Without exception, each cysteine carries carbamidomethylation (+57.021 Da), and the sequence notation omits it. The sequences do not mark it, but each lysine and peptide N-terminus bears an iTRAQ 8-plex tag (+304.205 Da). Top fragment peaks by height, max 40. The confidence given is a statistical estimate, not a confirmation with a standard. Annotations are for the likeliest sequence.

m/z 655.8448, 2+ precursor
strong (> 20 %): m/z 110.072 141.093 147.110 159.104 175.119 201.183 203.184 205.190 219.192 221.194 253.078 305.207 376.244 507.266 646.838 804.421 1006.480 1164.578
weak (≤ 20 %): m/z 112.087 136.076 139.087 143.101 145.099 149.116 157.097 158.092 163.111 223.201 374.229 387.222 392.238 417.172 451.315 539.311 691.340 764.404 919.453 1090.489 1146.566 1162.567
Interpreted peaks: 175.119 = y1 +R, 691.340 = y7, 804.421 = y8 +L, 919.453 = y9 +D, 392.238 = b1 +S, 507.266 = b2 +D, 764.404 = b5 +LSG, 158.092 = y1-NH3, 417.172 = y4-NH3, 646.838 = precursor-H2O 2+, 112.087 = imm R-NH3
Possible sequences: {"SDLSGISGN[Deamidated]R": "probable, 95%"}
Modifications: deamidation on N9
Molecular formula: C46[13C]7H91N16[15N]O21
Monoisotopic mass: 1309.6781 Da
Share of listed intensity explained: 32%
Cleavages seen: 5 of 9
Order not shown by the fragments: S4-G5, I6-N9

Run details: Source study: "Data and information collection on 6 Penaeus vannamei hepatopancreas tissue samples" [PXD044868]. Taxonomy: Penaeus vannamei. Sample details: material: hepatopancreas; treatment: white spot syndrome virus infection; time: 12 h post infection. Enzymatic digestion was performed using trypsin. The instrument used was Q Exactive HF.